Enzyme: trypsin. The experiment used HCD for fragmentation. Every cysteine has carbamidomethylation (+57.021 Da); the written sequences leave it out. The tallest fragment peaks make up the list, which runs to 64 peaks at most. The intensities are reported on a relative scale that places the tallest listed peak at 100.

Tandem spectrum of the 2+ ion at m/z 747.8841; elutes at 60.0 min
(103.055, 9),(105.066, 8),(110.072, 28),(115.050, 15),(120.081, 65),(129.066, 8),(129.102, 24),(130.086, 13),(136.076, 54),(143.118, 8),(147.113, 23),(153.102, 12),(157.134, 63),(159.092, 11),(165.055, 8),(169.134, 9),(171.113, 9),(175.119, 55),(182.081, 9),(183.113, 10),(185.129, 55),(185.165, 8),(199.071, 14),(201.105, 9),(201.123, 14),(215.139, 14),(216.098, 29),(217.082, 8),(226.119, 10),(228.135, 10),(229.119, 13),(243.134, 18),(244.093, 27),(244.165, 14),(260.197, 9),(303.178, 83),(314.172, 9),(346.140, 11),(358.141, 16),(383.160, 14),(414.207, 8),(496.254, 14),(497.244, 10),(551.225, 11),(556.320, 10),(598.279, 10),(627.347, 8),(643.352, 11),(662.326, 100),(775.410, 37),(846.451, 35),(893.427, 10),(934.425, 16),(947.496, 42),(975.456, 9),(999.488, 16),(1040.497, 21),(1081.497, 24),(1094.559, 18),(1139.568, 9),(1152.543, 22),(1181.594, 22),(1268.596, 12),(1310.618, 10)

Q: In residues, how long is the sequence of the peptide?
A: Residue count: 13.

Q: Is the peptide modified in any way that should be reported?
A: No, none to report.

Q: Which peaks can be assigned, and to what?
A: y1 +R (175.119) | y2 +Q (303.178) | y5 +PFD (662.326) | y6 +L (775.410) | y7 +A (846.451) | y8 +T (947.496) | y9 +F (1094.559) | y10 +S (1181.594) | b2 +AL (185.129) | b3 +E (314.172) | a2 (157.134) | internal-ES-18 (199.071) | internal-LE-28 (215.139) | internal-DQ-28 (216.098) | internal-ES (217.082) | internal-LE (243.134) | internal-DQ (244.093) | Imm-F (120.081)

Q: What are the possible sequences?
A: ALESFTALPFDQR
Estimated confidence: 99%

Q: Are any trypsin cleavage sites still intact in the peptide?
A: None were missed.